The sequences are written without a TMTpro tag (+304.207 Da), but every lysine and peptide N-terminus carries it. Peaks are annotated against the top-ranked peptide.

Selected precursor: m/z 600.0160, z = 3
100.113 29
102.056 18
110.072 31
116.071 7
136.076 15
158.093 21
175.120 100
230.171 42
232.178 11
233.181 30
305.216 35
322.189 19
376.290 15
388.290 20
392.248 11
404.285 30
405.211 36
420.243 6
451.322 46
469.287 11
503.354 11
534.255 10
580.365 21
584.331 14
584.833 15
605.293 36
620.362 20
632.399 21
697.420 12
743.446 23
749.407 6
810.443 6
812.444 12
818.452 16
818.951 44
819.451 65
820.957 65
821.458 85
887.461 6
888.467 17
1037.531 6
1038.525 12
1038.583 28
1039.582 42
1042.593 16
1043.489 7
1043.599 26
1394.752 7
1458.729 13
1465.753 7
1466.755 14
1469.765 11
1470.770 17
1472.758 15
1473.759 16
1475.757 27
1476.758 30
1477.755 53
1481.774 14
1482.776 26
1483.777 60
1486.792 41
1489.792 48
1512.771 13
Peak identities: E immonium 102.056; y1-NH3 158.093; y1 175.120; cleaved tag 305.216; a1 376.290; b1 404.285; y3 405.211; b2 503.354; y4 534.255; y5 605.293; b3 632.399; b7(2+) 697.420; y9 1394.752
Proposed peptide: VVEKEAETER
Estimated probability: 99%
PTMs: only the fixed ones
Elemental formula: C65[13C]14H134N16[15N]4O26
Share of listed intensity explained: 22%
Backbone bonds with an ion: 7 of 9
Neutral mass: 1797.026 Da

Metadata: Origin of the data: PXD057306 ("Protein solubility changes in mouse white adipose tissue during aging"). Sample origin: Mus musculus. Sample conditions: run type: fraction series; material: white adipose tissue; fraction: basic pH reverse phase fraction 19. Enzyme used for proteolysis: trypsin. Measured on Q Exactive HF (HCD).